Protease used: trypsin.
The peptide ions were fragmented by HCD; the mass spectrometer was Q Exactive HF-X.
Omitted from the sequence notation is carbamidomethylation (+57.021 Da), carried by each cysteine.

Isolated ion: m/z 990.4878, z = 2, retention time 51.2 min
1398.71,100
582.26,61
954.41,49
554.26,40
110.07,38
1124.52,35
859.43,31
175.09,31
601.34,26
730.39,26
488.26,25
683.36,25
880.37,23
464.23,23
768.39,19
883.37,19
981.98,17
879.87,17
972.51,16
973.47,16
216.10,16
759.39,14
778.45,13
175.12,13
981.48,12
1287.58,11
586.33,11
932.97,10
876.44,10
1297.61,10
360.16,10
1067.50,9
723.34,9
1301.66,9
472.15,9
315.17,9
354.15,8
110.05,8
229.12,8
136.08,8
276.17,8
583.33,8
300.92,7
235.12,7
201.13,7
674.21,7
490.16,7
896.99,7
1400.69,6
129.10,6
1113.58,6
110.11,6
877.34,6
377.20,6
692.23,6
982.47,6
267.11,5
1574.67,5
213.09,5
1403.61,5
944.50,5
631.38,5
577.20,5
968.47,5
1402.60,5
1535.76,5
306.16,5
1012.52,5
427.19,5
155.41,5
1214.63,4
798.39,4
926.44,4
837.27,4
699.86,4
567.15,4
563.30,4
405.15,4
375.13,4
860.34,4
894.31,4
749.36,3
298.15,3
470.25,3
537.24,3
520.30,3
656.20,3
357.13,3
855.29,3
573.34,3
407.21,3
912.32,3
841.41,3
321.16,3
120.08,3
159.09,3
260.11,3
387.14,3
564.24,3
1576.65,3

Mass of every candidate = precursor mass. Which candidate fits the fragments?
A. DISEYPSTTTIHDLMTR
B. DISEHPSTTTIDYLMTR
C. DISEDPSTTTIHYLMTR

B fits best. b and y ions matched: 7 for A, 16 for B and 9 for C.

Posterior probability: 99%
Peak labels:
* 175.12 = y1
* 407.21 = y3
* 520.30 = y4
* 683.36 = y5
* 798.39 = y6
* 1012.52 = y8
* 1113.58 = y9
* 1214.63 = y10
* 1301.66 = y11
* 1398.71 = y12
* 699.86 = y12^2
* 1535.76 = y13
* 768.39 = y13^2
* 932.97 = y16^2
* 229.12 = b2
* 582.26 = b5
* 1297.61 = b12
* 759.39 = y13-H2O^2
* 298.15 = b3-H2O
* 427.19 = b4-H2O
* 564.24 = b5-H2O
* 201.13 = a2
* 554.26 = a5
* 981.48 = precursor-H2O^2
* 981.98 = precursor-NH3^2
* 354.15 = int SEH
* 110.07 = imm. H
* 136.08 = imm. Y